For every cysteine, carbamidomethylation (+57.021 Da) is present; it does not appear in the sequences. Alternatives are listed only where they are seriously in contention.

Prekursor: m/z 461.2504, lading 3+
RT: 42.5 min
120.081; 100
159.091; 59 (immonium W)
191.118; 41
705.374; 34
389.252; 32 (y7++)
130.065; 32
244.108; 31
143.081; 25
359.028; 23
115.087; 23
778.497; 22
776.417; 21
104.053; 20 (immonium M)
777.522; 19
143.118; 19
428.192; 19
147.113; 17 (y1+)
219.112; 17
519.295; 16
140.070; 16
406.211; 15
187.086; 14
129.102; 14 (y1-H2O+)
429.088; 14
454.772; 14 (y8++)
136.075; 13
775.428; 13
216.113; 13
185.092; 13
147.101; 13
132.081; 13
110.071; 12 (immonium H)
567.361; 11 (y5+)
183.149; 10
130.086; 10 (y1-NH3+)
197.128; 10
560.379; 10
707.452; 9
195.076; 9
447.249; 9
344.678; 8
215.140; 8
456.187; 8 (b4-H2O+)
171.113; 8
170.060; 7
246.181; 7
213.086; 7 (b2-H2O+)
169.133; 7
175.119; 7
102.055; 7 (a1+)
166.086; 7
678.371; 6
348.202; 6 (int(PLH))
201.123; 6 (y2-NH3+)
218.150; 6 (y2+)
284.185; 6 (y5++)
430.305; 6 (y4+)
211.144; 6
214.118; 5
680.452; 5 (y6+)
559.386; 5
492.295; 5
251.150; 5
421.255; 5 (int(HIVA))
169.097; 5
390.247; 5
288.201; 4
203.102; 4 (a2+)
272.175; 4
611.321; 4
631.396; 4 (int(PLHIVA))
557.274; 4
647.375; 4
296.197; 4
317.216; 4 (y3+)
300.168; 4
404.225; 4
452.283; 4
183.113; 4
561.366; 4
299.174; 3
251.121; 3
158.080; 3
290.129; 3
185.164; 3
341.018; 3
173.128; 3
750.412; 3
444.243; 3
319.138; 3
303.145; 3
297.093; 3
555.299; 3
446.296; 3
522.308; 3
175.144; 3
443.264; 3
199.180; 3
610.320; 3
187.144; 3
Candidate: ETGWMPLHIVAK
Match confidence: almost certain
Lower-ranked matches: none in contention
PTMs: none; Elemental formula: C64H100N16O16S; Precursor mass error: +5.0 ppm; Bonds covered: 8 of 11
Probable second peptide in the scan: FAWLCVK, 2+, precursor 462.24. Ions: b2+ 219.112; y2+ 246.181; y3+ 406.211; y4+ 519.295; y5+ 705.374; y6+ 776.417

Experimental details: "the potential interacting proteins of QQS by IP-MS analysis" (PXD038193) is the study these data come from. The sample is from Arabidopsis thaliana. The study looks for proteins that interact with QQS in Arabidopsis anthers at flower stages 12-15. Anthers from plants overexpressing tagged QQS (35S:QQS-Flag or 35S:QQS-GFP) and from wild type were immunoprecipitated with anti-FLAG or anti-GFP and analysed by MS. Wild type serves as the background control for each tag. Sample conditions: material: anthers; time: flower stage 12-15; genotype: wild type; extract: anti-FLAG immunoprecipitation. Protease used: trypsin. MS2 spectra: HCD, acquired on LTQ.